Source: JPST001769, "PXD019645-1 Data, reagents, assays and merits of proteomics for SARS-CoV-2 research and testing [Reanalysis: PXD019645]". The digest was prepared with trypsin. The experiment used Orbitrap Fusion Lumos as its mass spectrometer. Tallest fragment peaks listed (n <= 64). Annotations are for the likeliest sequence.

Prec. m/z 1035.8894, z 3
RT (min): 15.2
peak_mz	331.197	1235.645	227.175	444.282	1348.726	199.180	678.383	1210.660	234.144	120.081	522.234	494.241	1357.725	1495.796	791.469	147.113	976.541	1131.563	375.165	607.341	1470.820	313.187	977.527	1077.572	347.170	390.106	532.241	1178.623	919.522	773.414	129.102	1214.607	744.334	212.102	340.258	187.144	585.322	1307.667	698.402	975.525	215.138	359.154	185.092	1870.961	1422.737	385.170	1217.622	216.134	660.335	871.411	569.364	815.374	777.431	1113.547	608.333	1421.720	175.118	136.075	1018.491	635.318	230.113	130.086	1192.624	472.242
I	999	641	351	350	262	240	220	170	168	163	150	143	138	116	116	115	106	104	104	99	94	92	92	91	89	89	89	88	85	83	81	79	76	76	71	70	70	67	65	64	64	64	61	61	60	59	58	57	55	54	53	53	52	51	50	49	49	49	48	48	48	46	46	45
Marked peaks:
ion	m/z
y3+	331.197
b2+	227.175
y4+	444.282
a2+	199.180
y6+	678.383
b11+	1210.660
y2+	234.144
immonium F	120.081
b12+	1357.725
y7+	791.469
y1+	147.113
y20-H2O++	1131.563
y5+	607.341
b13+	1470.820
y3-H2O+	313.187
NDC(+57.02) internal	390.106
PSAEF internal	532.241
y8+	919.522
y1-H2O+	129.102
TQ-H2O internal	212.102
b3+	340.258
IT-CO internal	187.144
y11+	1307.667
b6+	698.402
IT internal	215.138
TQE internal	359.154
PS internal	185.092
PSAE internal	385.170
y2-H2O+	216.134
b5+	569.364
b14-H2O++	777.431
y12+	1421.720
immonium Y	136.075
TQ internal	230.113
y1-NH3+	130.086
y10+	1192.624
ITQE internal	472.242
Best candidate: ILITQEKPSAEFITLNDC(+57.02)LQLAYLPSK (confident, 99%)
Elemental formula: C141H229N33O43S; Theoretical neutral mass: 3104.6468 Da; Bond coverage: 18 of 26; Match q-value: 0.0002